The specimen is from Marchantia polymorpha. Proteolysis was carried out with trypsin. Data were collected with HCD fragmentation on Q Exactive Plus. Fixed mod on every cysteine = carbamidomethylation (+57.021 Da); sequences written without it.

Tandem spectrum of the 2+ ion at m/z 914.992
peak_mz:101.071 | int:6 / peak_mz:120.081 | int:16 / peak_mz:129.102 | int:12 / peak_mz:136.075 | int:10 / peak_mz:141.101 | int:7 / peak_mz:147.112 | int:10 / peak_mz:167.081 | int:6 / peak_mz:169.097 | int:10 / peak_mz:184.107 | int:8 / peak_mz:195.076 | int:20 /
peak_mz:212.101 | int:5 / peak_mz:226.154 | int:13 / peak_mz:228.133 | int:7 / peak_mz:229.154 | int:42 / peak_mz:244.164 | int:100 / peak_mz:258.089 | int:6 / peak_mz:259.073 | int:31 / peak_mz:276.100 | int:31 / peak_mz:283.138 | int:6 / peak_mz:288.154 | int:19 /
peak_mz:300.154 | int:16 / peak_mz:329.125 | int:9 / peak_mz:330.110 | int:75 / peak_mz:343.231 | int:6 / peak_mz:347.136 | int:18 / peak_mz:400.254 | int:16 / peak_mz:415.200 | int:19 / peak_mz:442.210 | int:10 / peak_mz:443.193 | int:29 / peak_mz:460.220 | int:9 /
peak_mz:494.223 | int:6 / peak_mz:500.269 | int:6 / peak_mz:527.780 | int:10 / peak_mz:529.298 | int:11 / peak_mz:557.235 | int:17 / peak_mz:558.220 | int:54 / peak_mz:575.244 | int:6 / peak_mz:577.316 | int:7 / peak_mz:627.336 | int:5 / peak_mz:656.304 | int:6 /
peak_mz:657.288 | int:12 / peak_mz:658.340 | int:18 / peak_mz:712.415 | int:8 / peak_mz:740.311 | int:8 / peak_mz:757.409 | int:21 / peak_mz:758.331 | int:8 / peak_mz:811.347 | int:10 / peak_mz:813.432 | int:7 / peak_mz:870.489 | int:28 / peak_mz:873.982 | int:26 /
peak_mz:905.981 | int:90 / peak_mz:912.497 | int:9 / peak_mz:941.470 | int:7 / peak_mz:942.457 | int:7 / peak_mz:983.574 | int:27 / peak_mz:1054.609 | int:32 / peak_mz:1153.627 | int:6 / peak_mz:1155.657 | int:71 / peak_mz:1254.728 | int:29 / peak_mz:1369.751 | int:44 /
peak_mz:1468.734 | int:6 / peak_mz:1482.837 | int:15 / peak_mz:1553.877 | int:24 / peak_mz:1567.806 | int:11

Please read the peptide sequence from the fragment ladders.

The uncharged mass of the precursor at m/z 914.992 (2+) is 1827.969 Da.

Reading the y ions from the C-terminus, with water plus a proton (19.018) as the start:
y1 147.112: +128.094 = K
y2 244.164: +97.052 = P
y3 343.231: +99.067 = V
y4 400.254: +57.023 = G
y5 529.298: +129.044 = E
y6 658.340: +129.042 = E
y7 757.409: +99.069 = V
y8 870.489: +113.080 = L/I
y9 983.574: +113.085 = L/I
y10 1054.609: +71.035 = A
y11 1155.657: +101.048 = T
y12 1254.728: +99.071 = V
y13 1369.751: +115.023 = D
y14 1482.837: +113.086 = L/I
y15 1553.877: +71.040 = A
Intact peptide (MH+) less the final y ion: 275.10 = a gap that may be M(+15.99) + Q (this step gives no order)

b series, N-terminal end first, starting from the mass of a proton (1.007):
b2 276.100: +275.093 = a gap that may be M(+15.99) + Q (this step gives no order)
b3 347.136: +71.036 = A
b4 460.220: +113.084 = L/I
b5 575.244: +115.024 = D

From these steps alone: [gap 275.093]ALDVTALLVEEGVPK. Leu and Ile weigh the same, so both are written L.

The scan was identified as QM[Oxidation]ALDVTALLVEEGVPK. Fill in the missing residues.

QM[Oxidation] accounts for the 275.093 gap (calc. 275.094).
Peptide mass: 1827.965 Da (calculated).

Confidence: 99%
What each peak is:
y(1): 147.112
y(2): 244.164
y(3): 343.231
y(4): 400.254
y(5): 529.298
y(6): 658.340
y(7): 757.409
y(8): 870.489
y(9): 983.574
y(10): 1054.609
y(11): 1155.657
y(12): 1254.728
y(13): 1369.751
y(14): 1482.837
y(15): 1553.877
b(2): 276.100
b(3): 347.136
b(4): 460.220
b(5): 575.244
y(1)-18: 129.102
y(2)-18: 226.154
b(2)-64: 212.101
b(2)-18: 258.089
b(2)-17: 259.073
b(3)-64: 283.138
b(3)-18: 329.125
b(3)-17: 330.110
b(4)-18: 442.210
b(4)-17: 443.193
b(5)-18: 557.235
b(5)-17: 558.220
b(6)-18: 656.304
b(6)-17: 657.288
b(7)-17: 758.331
b(9)-18: 941.470
b(9)-17: 942.457
b(11)-18: 1153.627
b(14)-18: 1468.734
b(15)-18: 1567.806
a(1): 101.071
parent-18^2: 905.981
int ALD: 300.154